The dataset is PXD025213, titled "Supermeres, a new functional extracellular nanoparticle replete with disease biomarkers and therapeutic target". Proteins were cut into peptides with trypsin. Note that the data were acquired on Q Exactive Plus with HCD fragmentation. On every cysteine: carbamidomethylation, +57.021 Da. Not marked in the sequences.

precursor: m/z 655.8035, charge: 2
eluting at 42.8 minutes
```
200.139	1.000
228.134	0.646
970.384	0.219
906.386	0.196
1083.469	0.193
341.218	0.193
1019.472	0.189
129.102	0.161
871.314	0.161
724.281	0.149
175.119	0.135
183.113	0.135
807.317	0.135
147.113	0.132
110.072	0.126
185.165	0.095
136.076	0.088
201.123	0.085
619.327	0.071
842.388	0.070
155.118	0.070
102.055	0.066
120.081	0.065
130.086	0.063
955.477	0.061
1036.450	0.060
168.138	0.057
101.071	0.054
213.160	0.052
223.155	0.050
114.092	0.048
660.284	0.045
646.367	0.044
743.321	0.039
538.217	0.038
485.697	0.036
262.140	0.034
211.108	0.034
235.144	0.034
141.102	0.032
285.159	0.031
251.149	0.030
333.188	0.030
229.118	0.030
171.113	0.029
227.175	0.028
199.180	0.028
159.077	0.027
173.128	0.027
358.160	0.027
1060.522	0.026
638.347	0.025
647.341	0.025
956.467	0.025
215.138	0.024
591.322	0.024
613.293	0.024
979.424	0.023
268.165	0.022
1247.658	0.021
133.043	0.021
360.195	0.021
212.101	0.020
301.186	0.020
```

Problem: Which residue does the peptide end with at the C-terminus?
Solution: Lysine, K.

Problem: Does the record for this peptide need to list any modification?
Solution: Yes. Modification(s): oxidation on M5 and oxidation on M8.

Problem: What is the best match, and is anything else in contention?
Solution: NIIVM[+15.9949]GEM[+15.9949]EDK (prob. 0.99)

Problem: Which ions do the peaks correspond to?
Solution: 147.11 y1; 262.14 y2; 538.22 y4; 724.28 y6; 871.31 y7; 970.38 y8; 485.70 y8^2+; 1083.47 y9; 228.13 b2; 341.22 b3; 129.10 y1-H2O; 130.09 y1-NH3; 660.28 y6-CH4SO; 807.32 y7-CH4SO; 906.39 y8-CH4SO; 1019.47 y9-CH4SO; 211.11 b2-NH3; 200.14 a2; 185.17 int(IV-CO); 199.18 int(II-CO); 213.16 int(IV); 227.18 int(II); 360.20 int(IVM[+15.9949]); 102.06 immonium E